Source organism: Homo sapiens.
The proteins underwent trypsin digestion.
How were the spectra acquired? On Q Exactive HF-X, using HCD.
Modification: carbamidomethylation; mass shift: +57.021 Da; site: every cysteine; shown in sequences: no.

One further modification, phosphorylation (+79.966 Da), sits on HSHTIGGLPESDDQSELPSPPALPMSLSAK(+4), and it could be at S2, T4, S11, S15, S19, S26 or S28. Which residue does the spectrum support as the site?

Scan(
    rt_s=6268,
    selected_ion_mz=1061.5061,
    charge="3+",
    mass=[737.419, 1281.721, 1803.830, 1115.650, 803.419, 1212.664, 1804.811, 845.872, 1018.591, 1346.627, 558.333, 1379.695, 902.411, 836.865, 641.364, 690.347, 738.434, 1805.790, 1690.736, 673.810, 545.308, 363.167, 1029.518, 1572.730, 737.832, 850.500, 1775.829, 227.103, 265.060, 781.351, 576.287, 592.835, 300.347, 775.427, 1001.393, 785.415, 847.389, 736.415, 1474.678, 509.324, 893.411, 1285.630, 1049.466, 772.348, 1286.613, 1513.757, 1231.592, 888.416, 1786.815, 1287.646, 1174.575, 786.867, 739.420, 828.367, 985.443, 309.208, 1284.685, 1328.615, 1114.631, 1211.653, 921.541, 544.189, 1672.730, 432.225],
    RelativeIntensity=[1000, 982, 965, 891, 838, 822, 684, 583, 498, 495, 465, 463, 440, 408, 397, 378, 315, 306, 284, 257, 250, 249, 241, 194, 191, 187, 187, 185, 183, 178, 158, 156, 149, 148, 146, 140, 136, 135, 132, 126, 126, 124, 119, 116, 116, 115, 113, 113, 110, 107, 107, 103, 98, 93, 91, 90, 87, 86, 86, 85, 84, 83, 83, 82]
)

Ion evidence (b16++ at 845.872, y13 at 1379.695 and b17 at 1803.830) fits S19, not S15. The assignment to S19 agrees with y7 at 737.419, y10 at 1018.591 and y11 at 1115.650, while the assignment to S26 does not. Ion evidence (b16++ at 845.872, y13 at 1379.695 and b17 at 1803.830) fits S19, not S11. Site: S19. Peptide: HSHTIGGLPESDDQSELPS(ph)PPALPMSLSAK(+4).

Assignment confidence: near certain, 99%
What each peak is:
ion	m/z
y7	737.419
y13-H3PO4	1281.721
b17	1803.830
y11	1115.650
b8	803.419
b16++	845.872
y10	1018.591
y11++	558.333
y13	1379.695
b17++	902.411
b16-H2O++	836.865
y13-H3PO4++	641.364
y13++	690.347
b16	1690.736
b13++	673.810
b10	1029.518
b14++	737.832
y8	850.500
a17	1775.829
int. PE	227.103
int. PS(ph)	265.060
b15++	781.351
b5	576.287
y12-H3PO4++	592.835
a8	775.427
b8-H2O	785.415
b14	1474.678
y5	509.324
b17-H2O++	893.411
b15-H2O++	772.348
b12	1231.592
b17-NH3	1786.815
b23-H3PO4++	1174.575
b19-H3PO4++	985.443
y3	309.208
b25-H2O++	1328.615
y9	921.541
int. PESDD	544.189
b16-H2O	1672.730